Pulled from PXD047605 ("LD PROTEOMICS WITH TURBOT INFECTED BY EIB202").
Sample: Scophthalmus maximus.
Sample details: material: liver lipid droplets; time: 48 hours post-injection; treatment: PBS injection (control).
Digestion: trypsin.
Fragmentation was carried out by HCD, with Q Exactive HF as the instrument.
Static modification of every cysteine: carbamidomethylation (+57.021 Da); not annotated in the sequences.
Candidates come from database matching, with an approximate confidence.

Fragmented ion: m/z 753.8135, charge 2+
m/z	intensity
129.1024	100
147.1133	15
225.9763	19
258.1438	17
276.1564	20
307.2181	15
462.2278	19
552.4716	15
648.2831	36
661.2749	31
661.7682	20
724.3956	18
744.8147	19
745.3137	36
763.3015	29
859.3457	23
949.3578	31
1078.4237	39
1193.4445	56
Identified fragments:
129.1024	y1-H2O
147.1133	y1
258.1438	y2-H2O
276.1564	y2
462.2278	y4
648.2831	y6
661.2749	y12(2+)
744.8147	precursor-H2O(2+)
745.3137	precursor-NH3(2+)
763.3015	y7
859.3457	b9
1078.4237	y10
1193.4445	y11
Best match: GGAKDEADDGEGEEK - 0.99
Modified residues: none
Precursor mass error: +0.4 ppm
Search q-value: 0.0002
Measured neutral mass: 1505.612 Da